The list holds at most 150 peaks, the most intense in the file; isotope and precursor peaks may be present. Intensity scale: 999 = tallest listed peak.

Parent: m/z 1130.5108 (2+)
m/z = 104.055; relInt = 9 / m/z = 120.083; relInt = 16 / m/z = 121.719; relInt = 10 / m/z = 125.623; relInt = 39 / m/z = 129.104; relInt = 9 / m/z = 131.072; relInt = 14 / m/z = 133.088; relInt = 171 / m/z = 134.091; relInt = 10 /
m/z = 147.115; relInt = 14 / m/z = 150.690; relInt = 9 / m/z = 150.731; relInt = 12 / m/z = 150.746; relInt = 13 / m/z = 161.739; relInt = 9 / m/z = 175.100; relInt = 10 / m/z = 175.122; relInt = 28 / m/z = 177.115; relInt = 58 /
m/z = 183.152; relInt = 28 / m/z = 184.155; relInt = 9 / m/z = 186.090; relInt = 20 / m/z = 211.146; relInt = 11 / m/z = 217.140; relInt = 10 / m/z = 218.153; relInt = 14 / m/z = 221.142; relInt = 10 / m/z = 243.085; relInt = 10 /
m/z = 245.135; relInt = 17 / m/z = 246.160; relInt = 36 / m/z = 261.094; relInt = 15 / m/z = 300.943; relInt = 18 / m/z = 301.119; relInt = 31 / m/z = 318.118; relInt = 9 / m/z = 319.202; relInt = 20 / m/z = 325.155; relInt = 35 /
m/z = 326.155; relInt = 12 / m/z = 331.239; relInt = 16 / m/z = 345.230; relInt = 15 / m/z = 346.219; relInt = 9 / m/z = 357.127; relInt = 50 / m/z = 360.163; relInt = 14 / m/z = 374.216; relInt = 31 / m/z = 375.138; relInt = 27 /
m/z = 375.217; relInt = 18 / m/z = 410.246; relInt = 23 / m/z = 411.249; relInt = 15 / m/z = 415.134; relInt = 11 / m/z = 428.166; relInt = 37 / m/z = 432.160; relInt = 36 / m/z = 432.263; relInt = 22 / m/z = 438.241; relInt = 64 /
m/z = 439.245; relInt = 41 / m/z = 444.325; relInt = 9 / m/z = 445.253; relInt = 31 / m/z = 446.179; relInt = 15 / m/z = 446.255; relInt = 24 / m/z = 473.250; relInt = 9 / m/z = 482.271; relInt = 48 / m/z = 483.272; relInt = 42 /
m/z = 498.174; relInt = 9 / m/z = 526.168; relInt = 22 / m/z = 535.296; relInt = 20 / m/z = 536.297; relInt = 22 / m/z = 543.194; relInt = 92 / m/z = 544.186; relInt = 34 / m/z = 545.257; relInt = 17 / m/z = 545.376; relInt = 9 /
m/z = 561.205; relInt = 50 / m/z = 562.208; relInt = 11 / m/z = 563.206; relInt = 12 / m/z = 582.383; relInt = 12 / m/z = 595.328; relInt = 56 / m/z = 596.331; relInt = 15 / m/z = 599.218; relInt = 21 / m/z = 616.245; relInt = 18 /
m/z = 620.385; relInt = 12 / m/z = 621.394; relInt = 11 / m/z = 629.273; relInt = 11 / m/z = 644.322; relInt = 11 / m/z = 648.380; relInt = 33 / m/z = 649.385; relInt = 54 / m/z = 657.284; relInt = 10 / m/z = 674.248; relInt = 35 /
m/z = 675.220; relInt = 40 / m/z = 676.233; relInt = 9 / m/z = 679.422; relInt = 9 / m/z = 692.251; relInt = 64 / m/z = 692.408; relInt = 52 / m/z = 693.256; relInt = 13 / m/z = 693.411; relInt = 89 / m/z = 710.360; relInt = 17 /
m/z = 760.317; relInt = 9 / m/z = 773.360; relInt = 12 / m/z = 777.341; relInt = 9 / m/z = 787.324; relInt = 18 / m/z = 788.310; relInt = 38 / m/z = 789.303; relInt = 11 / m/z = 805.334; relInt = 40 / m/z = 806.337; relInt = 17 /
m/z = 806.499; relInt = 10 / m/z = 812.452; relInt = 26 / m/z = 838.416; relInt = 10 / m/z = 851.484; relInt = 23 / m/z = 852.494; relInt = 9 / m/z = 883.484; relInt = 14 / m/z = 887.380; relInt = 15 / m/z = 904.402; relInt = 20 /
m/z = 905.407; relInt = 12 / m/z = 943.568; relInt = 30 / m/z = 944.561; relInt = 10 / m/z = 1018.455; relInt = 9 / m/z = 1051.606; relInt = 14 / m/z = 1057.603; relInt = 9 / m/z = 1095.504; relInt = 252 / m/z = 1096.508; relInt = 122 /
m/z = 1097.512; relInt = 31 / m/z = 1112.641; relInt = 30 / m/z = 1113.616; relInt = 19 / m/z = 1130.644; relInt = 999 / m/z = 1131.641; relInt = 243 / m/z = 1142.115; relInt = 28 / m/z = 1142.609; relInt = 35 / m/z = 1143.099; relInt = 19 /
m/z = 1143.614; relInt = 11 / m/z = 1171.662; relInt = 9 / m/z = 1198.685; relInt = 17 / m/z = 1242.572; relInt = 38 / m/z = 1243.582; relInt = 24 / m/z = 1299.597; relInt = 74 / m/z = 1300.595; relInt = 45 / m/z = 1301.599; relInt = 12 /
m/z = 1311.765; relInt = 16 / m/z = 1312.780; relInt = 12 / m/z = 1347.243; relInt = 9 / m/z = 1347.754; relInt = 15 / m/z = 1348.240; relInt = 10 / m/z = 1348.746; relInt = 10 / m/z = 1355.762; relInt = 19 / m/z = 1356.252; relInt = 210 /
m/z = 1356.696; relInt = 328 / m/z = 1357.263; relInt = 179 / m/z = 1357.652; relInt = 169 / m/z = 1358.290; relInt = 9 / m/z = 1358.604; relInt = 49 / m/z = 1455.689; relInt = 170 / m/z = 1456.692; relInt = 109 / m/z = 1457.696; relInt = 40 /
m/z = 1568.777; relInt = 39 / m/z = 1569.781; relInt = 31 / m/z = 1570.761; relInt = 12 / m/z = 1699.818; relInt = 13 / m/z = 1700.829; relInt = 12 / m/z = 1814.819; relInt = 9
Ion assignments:
- y1 +R, 175.122
- y2 +A, 246.160
- y3 +V, 345.230
- y4 +S, 432.263
- y5 +Y, 595.328
- y6 +D, 710.360
- y7 +Q, 838.416
- y9 +PC(+57.02), 1095.504
- y10 +F, 1242.572
- y11 +G, 1299.597
- y13 +VG, 1455.689
- y14 +I, 1568.777
- y15 +M, 1699.818
- b2 +EM, 261.094
- b3 +N, 375.138
- b4 +A, 446.179
- b5 +D, 561.205
- b6 +M, 692.251
- b7 +I, 805.334
- b8 +V, 904.402
- b10 +GG, 1018.455
- b2-H2O, 243.085
- b3-H2O, 357.127
- b4-H2O, 428.166
- b5-H2O, 543.194
- b6-NH3, 675.220
- b7-H2O, 787.324
- b7-NH3, 788.310
- b8-NH3, 887.380
- a7, 777.341
- NAD internal, 301.119
- ADM internal, 318.118
- DMI internal, 360.163
- MNAD internal, 432.160
- immonium M, 104.055
- immonium F, 120.083
- b5 iso1, 562.208
- y5 iso1, 596.331
- b6 iso1, 693.256
- b7 iso1, 806.337
- b8 iso1, 905.407
- y9 iso1, 1096.508
- y9 iso2, 1097.512
- y10 iso1, 1243.582
- y11 iso1, 1300.595
- y11 iso2, 1301.599
- y13 iso1, 1456.692
- y13 iso2, 1457.696
- y14 iso1, 1569.781
- y15 iso1, 1700.829
Sequences that fit:
1. EMNADMIVGGFPC(+57.02)QDYSVAR [confident, 99%]
Elemental formula: C95H146N26O32S3
Theoretical neutral mass: 2258.9759 Da
Share of listed intensity explained: 32%
Bonds covered: 17 of 19
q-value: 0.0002
Order taken from the database: E1-M2, P12-C13

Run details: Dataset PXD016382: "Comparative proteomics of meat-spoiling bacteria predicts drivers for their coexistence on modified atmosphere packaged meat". Sample conditions: material: bacterial cells; medium: meat simulation medium; time: exponential growth phase. The proteins underwent trypsin digestion. Acquisition: HCD on Q Exactive HF-X.